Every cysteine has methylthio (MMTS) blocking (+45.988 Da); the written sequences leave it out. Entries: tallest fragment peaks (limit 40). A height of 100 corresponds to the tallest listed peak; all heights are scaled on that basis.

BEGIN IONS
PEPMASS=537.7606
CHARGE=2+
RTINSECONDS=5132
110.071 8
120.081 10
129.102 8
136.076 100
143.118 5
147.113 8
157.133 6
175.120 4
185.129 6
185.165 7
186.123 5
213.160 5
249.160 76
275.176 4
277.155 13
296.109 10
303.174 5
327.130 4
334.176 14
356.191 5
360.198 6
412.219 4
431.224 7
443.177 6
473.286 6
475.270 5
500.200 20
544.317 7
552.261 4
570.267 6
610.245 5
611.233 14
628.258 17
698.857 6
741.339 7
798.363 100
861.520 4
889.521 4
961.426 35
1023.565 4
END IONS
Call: LYGIQGFCK (prob. 0.99)
Chemical formula: C49H75N11O12S2; Calculated mass: 1073.5038 Da; Mass error: +2.6 ppm; Matched intensity: 78%; Backbone bonds with an ion: 8 of 8; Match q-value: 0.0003; Protein: GrpE protein homolog 1, mitochondrial (Grpel1, P97576); Observed mass: 1073.507 Da; Order taken from the database: none
Marked peaks:
- y1 +K, 147.113
- y2 +C, 296.109
- y3 +F, 443.177
- y4 +G, 500.200
- y5 +Q, 628.258
- y6 +I, 741.339
- y7 +G, 798.363
- y8 +Y, 961.426
- b2 +LY, 277.155
- b3 +G, 334.176
- y1-H2O, 129.102
- y5-NH3, 611.233
- a2, 249.160
- int. GIQG, 356.191
- immonium F, 120.081
- immonium Y, 136.076

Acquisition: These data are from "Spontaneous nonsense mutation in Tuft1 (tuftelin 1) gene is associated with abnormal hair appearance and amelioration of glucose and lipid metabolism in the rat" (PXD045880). Organism: Rattus norvegicus. Enzyme used for proteolysis: trypsin. Instrument and fragmentation method: Orbitrap Exploris 480, HCD.